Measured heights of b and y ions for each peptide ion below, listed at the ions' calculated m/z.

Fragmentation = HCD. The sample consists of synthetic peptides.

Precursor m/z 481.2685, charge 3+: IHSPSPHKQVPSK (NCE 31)
```text
147.113 Th / 11 "y_1",
234.145 Th / 7 "y_2",
251.150 Th / 69 "b_2",
331.198 Th / 40 "y_3",
338.182 Th / 14 "b_3",
343.713 Th / 4 "y_6²⁺",
378.693 Th / 2 "b_7²⁺",
412.243 Th / 6 "y_7²⁺",
430.266 Th / 5 "y_4",
460.769 Th / 27 "y_8²⁺",
504.285 Th / 10 "y_9²⁺",
506.770 Th / 2 "b_9²⁺",
522.267 Th / 3 "b_5",
552.812 Th / 26 "y_10²⁺",
556.304 Th / 2 "b_10²⁺",
558.325 Th / 8 "y_5",
596.328 Th / 100 "y_11²⁺",
664.857 Th / 9 "y_12²⁺",
686.420 Th / 16 "y_6",
823.478 Th / 5 "y_7",
920.531 Th / 9 "y_8",
1007.563 Th / 3 "y_9",
1104.616 Th / 3 "y_10"
```

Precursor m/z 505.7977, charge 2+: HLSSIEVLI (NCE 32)
```text
132.102 Th / 35 "y_1",
245.186 Th / 28 "y_2",
251.150 Th / 24 "b_2",
334.174 Th / 6 "b_6²⁺",
338.182 Th / 9 "b_3",
425.214 Th / 8 "b_4",
538.298 Th / 18 "b_5",
667.341 Th / 100 "b_6",
766.409 Th / 65 "b_7",
879.493 Th / 6 "b_8"
```

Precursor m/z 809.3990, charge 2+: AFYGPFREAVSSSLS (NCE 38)
```text
106.050 Th / 7 "y_1",
219.113 Th / 100 "b_2",
219.134 Th / 58 "y_2",
382.176 Th / 12 "b_3",
439.198 Th / 11 "b_4",
480.230 Th / 3 "y_5",
484.735 Th / 9 "b_8²⁺",
520.253 Th / 11 "b_9²⁺",
613.304 Th / 6 "b_11²⁺",
839.420 Th / 23 "b_7",
935.479 Th / 5 "y_9",
968.462 Th / 34 "b_8",
1039.500 Th / 75 "b_9",
1138.568 Th / 41 "b_10",
1179.600 Th / 21 "y_11",
1225.600 Th / 15 "b_11",
1236.622 Th / 35 "y_12",
1312.632 Th / 9 "b_12",
1399.685 Th / 31 "y_13"
```

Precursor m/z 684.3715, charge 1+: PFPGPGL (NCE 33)
```text
245.128 Th / 9 "b_2",
286.176 Th / 46 "y_3",
343.198 Th / 19 "y_4",
399.203 Th / 3 "b_4",
440.250 Th / 100 "y_5",
587.319 Th / 9 "y_6"
```

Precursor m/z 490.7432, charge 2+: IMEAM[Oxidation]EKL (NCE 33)
```text
132.102 Th / 13 "y_1",
245.132 Th / 27 "b_2",
260.197 Th / 26 "y_2",
374.174 Th / 4 "b_3",
389.239 Th / 13 "y_3",
425.196 Th / 1 "b_7²⁺",
434.201 Th / 4 "y_7²⁺",
445.212 Th / 1 "b_4",
536.275 Th / 17 "y_4",
607.312 Th / 43 "y_5",
736.355 Th / 100 "y_6",
849.384 Th / 8 "b_7",
867.395 Th / 85 "y_7"
```

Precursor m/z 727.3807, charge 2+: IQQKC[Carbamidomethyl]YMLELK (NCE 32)
```text
147.113 Th / 67 "y_1",
242.150 Th / 100 "b_2",
260.197 Th / 94 "y_2",
370.208 Th / 20 "b_3",
389.239 Th / 24 "y_3",
411.202 Th / 4 "b_6²⁺",
476.723 Th / 6 "b_7²⁺",
498.303 Th / 5 "b_4",
502.324 Th / 32 "y_4",
533.265 Th / 7 "b_8²⁺",
542.780 Th / 8 "y_8²⁺",
606.809 Th / 11 "y_9²⁺",
633.364 Th / 28 "y_5",
654.328 Th / 6 "b_10²⁺",
658.334 Th / 11 "b_5",
670.839 Th / 18 "y_10²⁺",
796.427 Th / 33 "y_6",
821.397 Th / 11 "b_6",
952.438 Th / 18 "b_7",
956.458 Th / 85 "y_7",
1065.522 Th / 13 "b_8",
1084.553 Th / 67 "y_8",
1194.565 Th / 32 "b_9",
1212.612 Th / 80 "y_9",
1307.649 Th / 5 "b_10",
1340.670 Th / 5 "y_10"
```

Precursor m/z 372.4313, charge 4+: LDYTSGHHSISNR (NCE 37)
```text
175.119 Th / 35 "y_1",
229.118 Th / 9 "b_2",
289.162 Th / 9 "y_2",
357.188 Th / 20 "y_6²⁺",
376.194 Th / 48 "y_3",
392.182 Th / 2 "b_3",
425.718 Th / 9 "y_7²⁺",
454.228 Th / 3 "y_8²⁺",
489.278 Th / 23 "y_4",
493.229 Th / 2 "b_4",
497.744 Th / 8 "y_9²⁺",
548.268 Th / 7 "y_10²⁺",
576.310 Th / 100 "y_5",
713.369 Th / 79 "y_6",
850.428 Th / 4 "y_7",
907.449 Th / 3 "y_8"
```

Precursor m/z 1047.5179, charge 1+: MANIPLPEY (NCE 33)
```text
203.085 Th / 5 "b_2",
311.124 Th / 3 "y_2",
317.128 Th / 53 "b_3",
408.177 Th / 100 "y_3",
430.212 Th / 11 "b_4",
521.261 Th / 5 "y_4",
527.265 Th / 14 "b_5",
618.313 Th / 13 "y_5",
640.349 Th / 5 "b_6",
731.397 Th / 2 "y_6"
```

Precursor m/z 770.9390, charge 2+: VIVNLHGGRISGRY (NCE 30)
```text
213.160 Th / 52 "b_2",
312.228 Th / 15 "b_3",
395.204 Th / 4 "y_3",
426.271 Th / 26 "b_4",
433.236 Th / 4 "y_8²⁺",
482.236 Th / 11 "y_4",
501.765 Th / 19 "y_9²⁺",
539.355 Th / 11 "b_5",
558.307 Th / 15 "y_10²⁺",
595.320 Th / 11 "y_5",
615.329 Th / 15 "y_11²⁺",
664.863 Th / 37 "y_12²⁺",
676.414 Th / 19 "b_6",
680.402 Th / 100 "b_13²⁺",
721.405 Th / 11 "y_13²⁺",
733.436 Th / 7 "b_7",
865.464 Th / 11 "y_8",
946.558 Th / 7 "b_9",
1002.523 Th / 7 "y_9",
1229.650 Th / 4 "y_11"
```

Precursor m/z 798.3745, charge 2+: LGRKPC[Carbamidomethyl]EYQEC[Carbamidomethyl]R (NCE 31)
```text
171.113 Th / 3 "b_2",
175.119 Th / 20 "y_1",
327.214 Th / 42 "b_3",
335.150 Th / 100 "y_2",
455.309 Th / 32 "b_4",
566.782 Th / 6 "b_9²⁺",
635.271 Th / 6 "y_9²⁺",
711.319 Th / 6 "b_11²⁺",
713.322 Th / 9 "y_10²⁺",
755.314 Th / 32 "y_5",
841.435 Th / 30 "b_7",
1004.498 Th / 9 "b_8",
1044.387 Th / 9 "y_7",
1132.557 Th / 10 "b_9",
1141.440 Th / 83 "y_8",
1261.599 Th / 61 "b_10",
1269.535 Th / 42 "y_9",
1421.630 Th / 8 "b_11"
```

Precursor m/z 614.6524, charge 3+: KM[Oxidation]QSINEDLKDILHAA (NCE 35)
```text
161.092 Th / 49 "y_2",
276.138 Th / 20 "b_2",
298.151 Th / 100 "y_3",
384.224 Th / 24 "y_7²⁺",
404.196 Th / 10 "b_3",
411.235 Th / 24 "y_4",
424.203 Th / 4 "b_7²⁺",
440.766 Th / 43 "y_8²⁺",
481.716 Th / 4 "b_8²⁺",
491.228 Th / 20 "b_4",
498.280 Th / 12 "y_9²⁺",
524.319 Th / 18 "y_5",
602.306 Th / 6 "b_10²⁺",
604.312 Th / 33 "b_5",
619.822 Th / 18 "y_11²⁺",
639.346 Th / 67 "y_6",
659.819 Th / 78 "b_11²⁺",
676.364 Th / 10 "y_12²⁺",
716.361 Th / 63 "b_12²⁺",
718.355 Th / 20 "b_6",
719.880 Th / 10 "y_13²⁺",
767.441 Th / 43 "y_7",
772.903 Th / 59 "b_13²⁺",
783.910 Th / 12 "y_14²⁺",
841.433 Th / 6 "b_14²⁺",
847.398 Th / 12 "b_7",
857.427 Th / 10 "y_15²⁺",
880.525 Th / 14 "y_8",
962.425 Th / 45 "b_8",
995.552 Th / 6 "y_9",
1075.509 Th / 22 "b_9",
1124.595 Th / 6 "y_10",
1238.638 Th / 8 "y_11"
```

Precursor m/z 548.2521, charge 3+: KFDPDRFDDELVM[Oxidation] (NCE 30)
```text
166.053 Th / 100 "y_1",
265.122 Th / 17 "y_2",
276.171 Th / 2 "b_2",
391.198 Th / 12 "b_3",
511.241 Th / 2 "b_8²⁺",
568.754 Th / 9 "b_9²⁺",
603.277 Th / 2 "b_5",
633.275 Th / 34 "b_10²⁺",
689.817 Th / 62 "b_11²⁺",
739.352 Th / 24 "b_12²⁺",
1021.474 Th / 1 "b_8",
1136.501 Th / 1 "b_9",
1265.543 Th / 4 "b_10",
1378.627 Th / 3 "b_11"
```